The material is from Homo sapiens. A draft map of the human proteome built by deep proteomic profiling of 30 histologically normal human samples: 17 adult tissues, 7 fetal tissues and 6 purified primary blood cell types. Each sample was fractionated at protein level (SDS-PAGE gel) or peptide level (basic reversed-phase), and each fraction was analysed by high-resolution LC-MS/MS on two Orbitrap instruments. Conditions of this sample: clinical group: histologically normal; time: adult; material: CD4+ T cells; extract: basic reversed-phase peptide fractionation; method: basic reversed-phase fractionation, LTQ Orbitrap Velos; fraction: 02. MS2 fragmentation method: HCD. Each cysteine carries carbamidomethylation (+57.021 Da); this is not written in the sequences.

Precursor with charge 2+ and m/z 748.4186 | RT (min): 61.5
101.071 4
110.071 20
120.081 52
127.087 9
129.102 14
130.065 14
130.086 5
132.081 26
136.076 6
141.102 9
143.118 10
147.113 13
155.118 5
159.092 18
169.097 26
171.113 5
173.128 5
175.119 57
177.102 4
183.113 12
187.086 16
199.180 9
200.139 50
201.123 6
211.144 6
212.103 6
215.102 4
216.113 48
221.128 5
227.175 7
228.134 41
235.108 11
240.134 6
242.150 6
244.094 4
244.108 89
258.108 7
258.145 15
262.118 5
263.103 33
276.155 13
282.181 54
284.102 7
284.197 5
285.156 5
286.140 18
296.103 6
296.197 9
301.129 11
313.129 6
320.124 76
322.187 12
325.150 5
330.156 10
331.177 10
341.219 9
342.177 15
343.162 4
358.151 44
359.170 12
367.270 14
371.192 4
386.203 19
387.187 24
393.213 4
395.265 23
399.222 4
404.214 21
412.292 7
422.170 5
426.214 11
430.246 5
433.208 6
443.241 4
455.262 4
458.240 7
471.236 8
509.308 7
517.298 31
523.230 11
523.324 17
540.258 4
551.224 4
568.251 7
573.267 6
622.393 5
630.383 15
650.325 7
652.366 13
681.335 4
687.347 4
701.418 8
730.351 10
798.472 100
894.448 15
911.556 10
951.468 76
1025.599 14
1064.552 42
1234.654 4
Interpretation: GWNINIPALLQEK (0.99)
Elemental formula: C69H110N18O19; Precursor error: +2.1 ppm; Share of listed intensity explained: 42%; Observed mass: 1494.823 Da
Peak annotations: 101.07 -> imm Q, 129.10 -> y1-H2O, 130.09 -> y1-NH3, 147.11 -> y1, 159.09 -> imm W, 216.11 -> a2, 244.11 -> b2, 258.15 -> y2-H2O, 276.16 -> y2, 282.18 -> internal IPA, 330.16 -> a3, 341.22 -> internal INI, 342.18 -> internal NIN, 358.15 -> b3, 371.19 -> internal LQE, 386.20 -> y3-H2O, 387.19 -> y3-NH3, 395.27 -> internal IPAL, 404.21 -> y3, 443.24 -> a4, 455.26 -> internal NINI, 471.24 -> b4, 517.30 -> y4, 523.32 -> internal PALLQ, 568.25 -> b5-NH3, 630.38 -> y5, 652.37 -> internal PALLQE, 681.34 -> b6-NH3, 701.42 -> y6, 798.47 -> y7, 911.56 -> y8, 1025.60 -> y9